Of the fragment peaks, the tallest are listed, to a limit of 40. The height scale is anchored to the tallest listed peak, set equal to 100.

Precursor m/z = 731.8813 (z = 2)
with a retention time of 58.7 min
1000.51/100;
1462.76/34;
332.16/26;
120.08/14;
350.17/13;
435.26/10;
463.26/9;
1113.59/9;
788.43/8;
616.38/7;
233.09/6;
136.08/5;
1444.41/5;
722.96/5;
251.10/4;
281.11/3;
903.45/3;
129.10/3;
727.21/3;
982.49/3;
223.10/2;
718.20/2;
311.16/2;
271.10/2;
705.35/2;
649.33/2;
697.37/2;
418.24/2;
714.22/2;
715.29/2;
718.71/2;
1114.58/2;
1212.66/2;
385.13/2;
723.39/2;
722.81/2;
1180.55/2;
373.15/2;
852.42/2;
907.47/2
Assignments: y10 1000.51, precursor 1462.76, b3-H2O 332.16, b3 350.17, a4 435.26, b4 463.26, y11 1113.59, y8 788.43, y6 616.38, b2-H2O 233.09, immonium Y 136.08, b2 251.10, y9 903.45, y10-H2O 982.49, a2 223.10, y12 1212.66
Suggested sequence: YSVIPDGDLAGSIR
Estimated confidence: probable
PTMs: none
Molecular formula: C64H103N17O22
Calculated monoisotopic mass: 1461.7464 Da
Precursor error: +1.2 ppm
Bond coverage: 6 of 13
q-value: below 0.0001

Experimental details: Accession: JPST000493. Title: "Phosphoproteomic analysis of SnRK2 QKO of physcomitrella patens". Experimental condition: organism: Physcomitrella patens. Protease: trypsin. The peptides were measured on TripleTOF 5600.